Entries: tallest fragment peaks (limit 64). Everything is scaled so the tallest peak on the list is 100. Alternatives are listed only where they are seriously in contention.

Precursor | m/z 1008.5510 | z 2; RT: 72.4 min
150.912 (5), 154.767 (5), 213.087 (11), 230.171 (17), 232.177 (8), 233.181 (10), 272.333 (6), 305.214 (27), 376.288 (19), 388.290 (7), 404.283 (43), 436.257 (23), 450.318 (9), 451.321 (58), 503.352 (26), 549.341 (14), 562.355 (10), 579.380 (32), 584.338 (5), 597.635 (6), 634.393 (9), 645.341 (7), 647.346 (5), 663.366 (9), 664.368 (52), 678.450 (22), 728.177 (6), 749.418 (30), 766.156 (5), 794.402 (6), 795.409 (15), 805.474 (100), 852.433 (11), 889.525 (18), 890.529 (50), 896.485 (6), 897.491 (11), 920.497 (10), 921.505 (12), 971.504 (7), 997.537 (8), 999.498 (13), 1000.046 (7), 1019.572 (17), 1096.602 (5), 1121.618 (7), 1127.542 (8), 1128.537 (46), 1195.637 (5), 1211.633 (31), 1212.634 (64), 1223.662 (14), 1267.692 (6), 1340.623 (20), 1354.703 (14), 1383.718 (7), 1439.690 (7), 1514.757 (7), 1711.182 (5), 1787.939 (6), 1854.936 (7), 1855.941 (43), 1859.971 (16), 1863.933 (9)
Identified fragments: whole tag at 305.21; a_1 at 376.29; b_1 at 404.28; y_1 at 451.32; b_2 at 503.35; y_2-NH3 at 562.36; y_2 at 579.38; b_3 at 634.39; b_4 at 749.42; y_4 at 805.47; b_5 at 896.49; y_5 at 920.50; b_6 at 997.54; prec-NH3++ at 1000.05; y_6 at 1019.57; b_7 at 1096.60; b_8 at 1211.63; y_8 at 1267.69
Rank 1: (tmtpro)-VVMDFTVDPEQK(tmtpro)
Conf.: 0.99
Modifications: a TMTpro tag on the N-terminus and a TMTpro tag on K12
Elemental formula: C78[13C]14H148N16[15N]4O27S
Theoretical neutral mass: 2015.0895 Da
Precursor mass error: -1.0 ppm
Matched intensity: 40%
Backbone bonds with an ion: 10 of 11
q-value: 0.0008
Source protein: Small ribosomal subunit protein mS39 (Ptcd3, Q14C51)
Taxon: Mus musculus
Observed mass: 2015.087 Da

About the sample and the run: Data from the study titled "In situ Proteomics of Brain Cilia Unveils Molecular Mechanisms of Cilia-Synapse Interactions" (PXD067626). organism=Mus musculus. The sample: extract: streptavidin-enriched biotinylated proteins; fraction: fraction 6. Proteins were subjected to digestion with trypsin. Fragmentation was done with HCD.